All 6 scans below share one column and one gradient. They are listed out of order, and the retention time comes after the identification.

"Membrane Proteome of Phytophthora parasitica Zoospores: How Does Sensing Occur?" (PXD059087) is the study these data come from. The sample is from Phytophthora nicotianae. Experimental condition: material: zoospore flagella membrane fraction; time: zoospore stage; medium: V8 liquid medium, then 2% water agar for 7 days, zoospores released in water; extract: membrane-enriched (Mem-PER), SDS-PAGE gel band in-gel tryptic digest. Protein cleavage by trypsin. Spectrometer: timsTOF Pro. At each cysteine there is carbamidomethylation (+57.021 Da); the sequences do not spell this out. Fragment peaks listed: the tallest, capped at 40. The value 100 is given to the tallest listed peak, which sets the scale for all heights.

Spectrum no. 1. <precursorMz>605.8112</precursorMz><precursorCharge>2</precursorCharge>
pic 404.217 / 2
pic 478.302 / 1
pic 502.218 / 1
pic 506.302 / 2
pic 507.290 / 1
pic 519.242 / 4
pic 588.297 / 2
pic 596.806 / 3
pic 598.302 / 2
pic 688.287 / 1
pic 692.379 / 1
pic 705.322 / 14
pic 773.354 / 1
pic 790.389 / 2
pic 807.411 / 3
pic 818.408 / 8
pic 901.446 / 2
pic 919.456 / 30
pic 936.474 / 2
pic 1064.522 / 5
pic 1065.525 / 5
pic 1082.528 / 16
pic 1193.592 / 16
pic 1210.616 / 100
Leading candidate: KYTLWDQEK, probability 0.99
Fragment matches:
404.217	y(3)
478.302	a(4)
502.218	y(4)-17
506.302	b(4)
519.242	y(4)
596.806	precursor-18^2+
688.287	y(5)-17
692.379	b(5)
705.322	y(5)
790.389	b(6)-17
807.411	b(6)
818.408	y(6)
901.446	y(7)-18
919.456	y(7)
1064.522	b(8)
1065.525	b(8) isotope
1082.528	y(8)
1210.616	precursor
Eluted at 14.9 min

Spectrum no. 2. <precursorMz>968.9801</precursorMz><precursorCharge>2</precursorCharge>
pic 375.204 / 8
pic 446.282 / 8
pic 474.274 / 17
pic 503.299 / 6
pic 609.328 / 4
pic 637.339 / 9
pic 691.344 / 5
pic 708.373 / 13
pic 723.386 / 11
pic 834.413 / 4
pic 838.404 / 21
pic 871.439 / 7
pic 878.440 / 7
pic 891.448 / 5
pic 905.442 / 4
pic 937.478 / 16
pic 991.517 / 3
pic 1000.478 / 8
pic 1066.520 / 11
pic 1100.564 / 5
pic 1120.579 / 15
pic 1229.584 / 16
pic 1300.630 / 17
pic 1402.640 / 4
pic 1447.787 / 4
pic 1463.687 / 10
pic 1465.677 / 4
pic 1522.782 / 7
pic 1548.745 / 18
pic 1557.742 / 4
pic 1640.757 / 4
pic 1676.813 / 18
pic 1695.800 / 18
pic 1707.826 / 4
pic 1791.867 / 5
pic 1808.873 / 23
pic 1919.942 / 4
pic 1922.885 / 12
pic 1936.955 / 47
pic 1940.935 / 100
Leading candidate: FINVYAYEVDGYTVQR, probability 0.99
Fragment matches:
375.204	b(3)
474.274	b(4)
503.299	y(4)
637.339	b(5)
691.344	b(6)-17
708.373	b(6)
723.386	y(6)
838.404	y(7)
871.439	b(7)
937.478	y(8)
1000.478	b(8)
1066.520	y(9)
1229.584	y(10)
1300.630	y(11)
1463.687	y(12)
1676.813	y(14)
1936.955	precursor
Eluted at 33.0 min

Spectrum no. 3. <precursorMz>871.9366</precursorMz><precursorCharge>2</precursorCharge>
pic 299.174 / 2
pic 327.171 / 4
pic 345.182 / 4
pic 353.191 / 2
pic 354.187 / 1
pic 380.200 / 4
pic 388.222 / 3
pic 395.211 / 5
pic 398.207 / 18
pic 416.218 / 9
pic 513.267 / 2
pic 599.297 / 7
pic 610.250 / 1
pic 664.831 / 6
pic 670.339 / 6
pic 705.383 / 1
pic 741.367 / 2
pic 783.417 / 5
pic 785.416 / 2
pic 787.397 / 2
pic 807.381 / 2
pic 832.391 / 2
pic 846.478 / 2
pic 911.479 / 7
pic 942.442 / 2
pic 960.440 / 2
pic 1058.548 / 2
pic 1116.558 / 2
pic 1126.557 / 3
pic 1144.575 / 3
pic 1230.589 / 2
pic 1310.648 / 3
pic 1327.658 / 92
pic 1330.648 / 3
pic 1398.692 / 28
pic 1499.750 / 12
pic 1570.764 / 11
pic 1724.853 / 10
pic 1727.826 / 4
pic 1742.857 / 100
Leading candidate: ATATAPDGFQLAGFYGR, probability 0.99
Fragment matches:
327.171	b(4)-18
345.182	b(4)
388.222	a(5)
395.211	y(3)
398.207	b(5)-18
416.218	b(5)
513.267	b(6)
599.297	y(5)
670.339	y(6)
741.367	y(14)-18^2+
783.417	y(7)
832.391	b(9)
911.479	y(8)
942.442	b(10)-18
960.440	b(10)
1058.548	y(9)
1126.557	b(12)-18
1144.575	b(12)
1230.589	y(11)
1310.648	y(12)-17
1327.658	y(12)
1330.648	b(14)-18
1398.692	y(13)
1499.750	y(14)
1570.764	y(15)
1742.857	precursor
Eluted at 32.6 min

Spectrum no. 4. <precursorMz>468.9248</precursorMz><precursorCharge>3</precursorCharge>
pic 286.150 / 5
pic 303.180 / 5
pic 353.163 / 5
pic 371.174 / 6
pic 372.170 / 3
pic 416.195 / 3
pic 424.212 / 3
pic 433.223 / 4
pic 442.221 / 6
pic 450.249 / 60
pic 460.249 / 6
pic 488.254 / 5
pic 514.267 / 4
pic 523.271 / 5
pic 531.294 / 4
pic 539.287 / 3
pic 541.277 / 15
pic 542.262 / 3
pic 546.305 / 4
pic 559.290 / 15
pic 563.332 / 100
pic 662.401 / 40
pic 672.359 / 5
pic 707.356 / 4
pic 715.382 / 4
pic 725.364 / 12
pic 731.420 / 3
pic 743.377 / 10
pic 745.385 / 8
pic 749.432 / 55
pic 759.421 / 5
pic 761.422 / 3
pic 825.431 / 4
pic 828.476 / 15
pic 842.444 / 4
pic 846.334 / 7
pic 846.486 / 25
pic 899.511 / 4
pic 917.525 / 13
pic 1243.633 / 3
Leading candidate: WTTVAPSVLFQR, probability 0.99
Fragment matches:
286.150	y(2)-17
303.180	y(2)
371.174	b(3)-18
433.223	y(3)-17
450.249	y(3)
488.254	b(4)
531.294	a(5)
541.277	b(5)-18
546.305	y(4)-17
559.290	b(5)
563.332	y(4)
662.401	y(5)
715.382	a(7)
725.364	b(7)-18
731.420	y(6)-18
743.377	b(7)
749.432	y(6)
828.476	y(7)-18
842.444	b(8)
846.486	y(7)
899.511	y(8)-18
917.525	y(8)
Eluted at 33.3 min

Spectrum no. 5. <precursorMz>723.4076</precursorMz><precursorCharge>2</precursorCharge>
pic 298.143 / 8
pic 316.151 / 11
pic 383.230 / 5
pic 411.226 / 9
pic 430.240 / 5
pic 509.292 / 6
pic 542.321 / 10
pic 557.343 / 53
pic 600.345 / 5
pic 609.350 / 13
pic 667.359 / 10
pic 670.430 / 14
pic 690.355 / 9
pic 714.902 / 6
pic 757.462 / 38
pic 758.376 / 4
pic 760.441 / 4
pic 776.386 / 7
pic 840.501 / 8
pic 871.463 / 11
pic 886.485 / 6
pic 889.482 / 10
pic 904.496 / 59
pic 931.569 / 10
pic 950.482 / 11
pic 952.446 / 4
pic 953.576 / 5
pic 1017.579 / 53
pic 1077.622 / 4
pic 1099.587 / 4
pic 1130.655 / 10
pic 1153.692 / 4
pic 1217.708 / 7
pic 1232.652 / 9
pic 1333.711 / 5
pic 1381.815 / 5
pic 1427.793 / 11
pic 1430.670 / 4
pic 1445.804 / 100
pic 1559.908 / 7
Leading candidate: VESILM[Oxidation]SLPLTAR, probability 0.99
Fragment matches:
298.143	b(3)-18
316.151	b(3)
383.230	PLTA internal
411.226	b(4)-18
509.292	y(9)^2+
542.321	b(5)
557.343	y(5)
600.345	y(11)-18^2+
609.350	y(11)^2+
670.430	y(6)
714.902	precursor-17^2+
757.462	y(7)
758.376	b(7)-18
776.386	b(7)
840.501	y(8)-64
871.463	b(8)-18
886.485	y(8)-18
889.482	b(8)
904.496	y(8)
953.576	y(9)-64
1017.579	y(9)
1130.655	y(10)
1153.692	y(11)-64
1217.708	y(11)
1445.804	precursor
Eluted at 34.6 min

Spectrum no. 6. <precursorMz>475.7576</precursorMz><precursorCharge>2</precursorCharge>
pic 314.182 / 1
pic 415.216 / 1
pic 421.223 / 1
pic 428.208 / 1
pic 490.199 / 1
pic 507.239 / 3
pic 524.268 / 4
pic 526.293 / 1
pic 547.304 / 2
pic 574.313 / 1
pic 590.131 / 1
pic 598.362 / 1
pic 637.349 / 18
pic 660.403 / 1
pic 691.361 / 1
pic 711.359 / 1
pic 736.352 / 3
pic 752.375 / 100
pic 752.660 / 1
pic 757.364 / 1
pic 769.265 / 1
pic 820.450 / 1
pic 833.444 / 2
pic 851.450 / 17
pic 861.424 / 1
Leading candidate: VVDIWYR, probability 0.99
Fragment matches:
507.239	y(3)-17
524.268	y(3)
637.349	y(4)
752.375	y(5)
833.444	y(6)-18
851.450	y(6)
Eluted at 26.4 min